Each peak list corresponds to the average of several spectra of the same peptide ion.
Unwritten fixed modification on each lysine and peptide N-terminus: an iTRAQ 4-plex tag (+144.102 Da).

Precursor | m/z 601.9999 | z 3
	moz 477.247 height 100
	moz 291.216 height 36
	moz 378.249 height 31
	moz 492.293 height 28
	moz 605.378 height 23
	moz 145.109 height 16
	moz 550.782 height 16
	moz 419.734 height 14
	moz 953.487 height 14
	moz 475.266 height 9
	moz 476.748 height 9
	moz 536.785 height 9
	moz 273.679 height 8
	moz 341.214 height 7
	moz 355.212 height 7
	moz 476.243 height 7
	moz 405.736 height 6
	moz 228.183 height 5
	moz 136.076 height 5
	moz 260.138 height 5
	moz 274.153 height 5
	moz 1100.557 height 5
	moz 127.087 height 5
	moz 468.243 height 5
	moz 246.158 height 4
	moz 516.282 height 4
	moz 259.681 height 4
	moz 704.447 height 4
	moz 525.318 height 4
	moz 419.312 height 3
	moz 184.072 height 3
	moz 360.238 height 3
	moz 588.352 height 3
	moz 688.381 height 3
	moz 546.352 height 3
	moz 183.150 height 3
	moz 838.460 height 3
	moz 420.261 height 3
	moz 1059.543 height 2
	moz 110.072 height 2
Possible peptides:
1) KEYEDFVLNSK: very high
Mods: only the fixed ones
Elemental formula: C74[13C]9H130N17[15N]3O24
Calculated mass: 1802.9780 Da
Cleavages seen: 9 of 10
Interpreted peaks: 477.247 b5^2+, 291.216 y1, 378.249 y2, 492.293 y3, 605.378 y4, 145.109 whole tag, 550.782 b6^2+, 419.734 b4^2+, 953.487 b5, 475.266 y3-NH3, 273.679 b2^2+, 355.212 b3^2+, 136.076 imm. Y, 1100.557 b6, 468.243 b5-H2O^2+, 704.447 y5, 360.238 y2-H2O, 588.352 y4-NH3, 546.352 b2, 838.460 b4

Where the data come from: Sample organism: Plasmodium falciparum. Fragmentation technique: HCD.